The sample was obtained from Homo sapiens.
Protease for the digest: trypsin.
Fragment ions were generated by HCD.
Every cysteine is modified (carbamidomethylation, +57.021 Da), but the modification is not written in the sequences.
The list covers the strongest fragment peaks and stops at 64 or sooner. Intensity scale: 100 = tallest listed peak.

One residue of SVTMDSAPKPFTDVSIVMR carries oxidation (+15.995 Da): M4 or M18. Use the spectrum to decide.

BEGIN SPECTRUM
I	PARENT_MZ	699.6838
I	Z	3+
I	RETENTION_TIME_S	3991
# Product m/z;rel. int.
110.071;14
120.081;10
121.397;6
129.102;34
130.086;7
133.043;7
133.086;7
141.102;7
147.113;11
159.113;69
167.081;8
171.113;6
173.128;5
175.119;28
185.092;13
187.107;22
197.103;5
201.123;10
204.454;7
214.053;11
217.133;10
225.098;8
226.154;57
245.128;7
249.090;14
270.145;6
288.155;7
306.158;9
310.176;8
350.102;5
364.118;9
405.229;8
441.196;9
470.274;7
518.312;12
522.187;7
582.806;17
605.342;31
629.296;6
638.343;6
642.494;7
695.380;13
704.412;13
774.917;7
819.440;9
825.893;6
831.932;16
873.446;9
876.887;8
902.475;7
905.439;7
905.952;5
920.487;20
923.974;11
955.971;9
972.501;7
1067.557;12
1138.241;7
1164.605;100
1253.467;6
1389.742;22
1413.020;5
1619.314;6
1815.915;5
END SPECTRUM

A modification at M4 accounts for y5 at 605.342, y10 at 1164.605 and y12 at 1389.742, whereas one at M18 does not. Assigned site M4: SVTM[+15.9949]DSAPKPFTDVSIVMR.

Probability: 99%
Matched peaks: 175.119 (y1), 306.158 (y2), 405.229 (y3), 518.312 (y4), 605.342 (y5), 704.412 (y6), 819.440 (y7), 920.487 (y8), 1067.557 (y9), 1164.605 (y10), 582.806 (y10²⁺), 1389.742 (y12), 695.380 (y12²⁺), 831.932 (y15²⁺), 905.439 (y16²⁺), 955.971 (y17²⁺), 187.107 (b2), 288.155 (b3), 902.475 (y8-H2O), 638.343 (y11-NH3²⁺), 873.446 (y16-CH4SO²⁺), 923.974 (y17-CH4SO²⁺), 270.145 (b3-H2O), 159.113 (a2), 173.128 (internal-VT-CO), 201.123 (internal-VT), 217.133 (internal-PF-CO), 226.154 (internal-PK), 245.128 (internal-PF), 249.090 (internal-TM[+15.9949]), 350.102 (internal-M[+15.9949]DS), 364.118 (internal-TM[+15.9949]D), 470.274 (internal-PKPF), 120.081 (immonium F)